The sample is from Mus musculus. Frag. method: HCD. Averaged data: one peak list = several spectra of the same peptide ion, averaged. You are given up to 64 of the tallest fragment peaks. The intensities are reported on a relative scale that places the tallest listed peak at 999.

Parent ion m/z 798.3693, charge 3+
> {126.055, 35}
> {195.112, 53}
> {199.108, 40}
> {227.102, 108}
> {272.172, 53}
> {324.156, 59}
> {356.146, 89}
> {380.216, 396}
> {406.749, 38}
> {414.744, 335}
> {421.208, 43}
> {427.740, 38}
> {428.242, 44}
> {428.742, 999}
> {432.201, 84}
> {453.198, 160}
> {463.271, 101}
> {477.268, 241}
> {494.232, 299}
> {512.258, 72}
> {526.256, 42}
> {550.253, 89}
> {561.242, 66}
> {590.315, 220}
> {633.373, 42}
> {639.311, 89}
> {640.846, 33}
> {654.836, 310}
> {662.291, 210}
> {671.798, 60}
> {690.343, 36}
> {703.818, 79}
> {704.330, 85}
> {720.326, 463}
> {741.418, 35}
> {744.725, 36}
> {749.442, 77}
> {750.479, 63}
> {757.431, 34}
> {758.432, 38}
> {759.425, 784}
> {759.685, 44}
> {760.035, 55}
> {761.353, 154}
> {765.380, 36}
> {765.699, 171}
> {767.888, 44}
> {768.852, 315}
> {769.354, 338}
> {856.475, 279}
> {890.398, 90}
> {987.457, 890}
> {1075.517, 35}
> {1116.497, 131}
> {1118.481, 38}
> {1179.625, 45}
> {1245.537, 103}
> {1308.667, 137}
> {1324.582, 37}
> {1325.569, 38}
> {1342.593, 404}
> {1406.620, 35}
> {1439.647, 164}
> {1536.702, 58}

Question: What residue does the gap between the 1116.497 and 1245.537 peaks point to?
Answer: The residue mass of glutamate (E) is 129.043, which matches the gap of 129.040.

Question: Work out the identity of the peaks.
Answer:
  272.172 y(2)+
  432.201 y(3)+
  561.242 y(4)+
  662.291 y(5)+
  761.353 y(6)+
  890.398 y(7)+
  987.457 y(8)+
  494.232 y(8)++
  1116.497 y(9)+
  1245.537 y(10)+
  1342.593 y(11)+
  671.798 y(11)++
  1439.647 y(12)+
  720.326 y(12)++
  1536.702 y(13)+
  768.852 y(13)++
  633.373 b(3)+
  526.256 b(7)++
  639.311 b(9)++
  703.818 b(10)++
  1324.582 y(11)-H2O+
  1325.569 y(11)-NH3+
  759.425 b(5)-H3PO4+
  380.216 b(5)-H3PO4++
  856.475 b(6)-H3PO4+
  428.742 b(6)-H3PO4++
  477.268 b(7)-H3PO4++
  1179.625 b(9)-H3PO4+
  590.315 b(9)-H3PO4++
  1308.667 b(10)-H3PO4+
  654.836 b(10)-H3PO4++
  767.888 b(12)-H3PO4++
  765.699 parent-H3PO4+++
  195.112 internal-PP
  199.108 internal-PE-CO
  227.102 internal-PE
  324.156 internal-PPE
  356.146 internal-PEE
  421.208 internal-PPPE
  453.198 internal-PPEE
  550.253 internal-PPPEE
  704.330 b(10)++ M+1
  769.354 y(13)++ M+1

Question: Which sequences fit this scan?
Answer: (+144.10)-K(+144.10)SEGS(+79.97)PPPEEPEVTEC(+57.02)PR (very high)

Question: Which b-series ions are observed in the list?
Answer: b3, b7, b9 and b10.

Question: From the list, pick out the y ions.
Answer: y2, y3, y4, y5, y6, y7, y8, y9, y10, y11, y12 and y13.

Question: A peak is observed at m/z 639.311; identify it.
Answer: That peak, m/z 639.311, is b(9)++: the first 9 residues (KSEGSPPPE), charge 2+.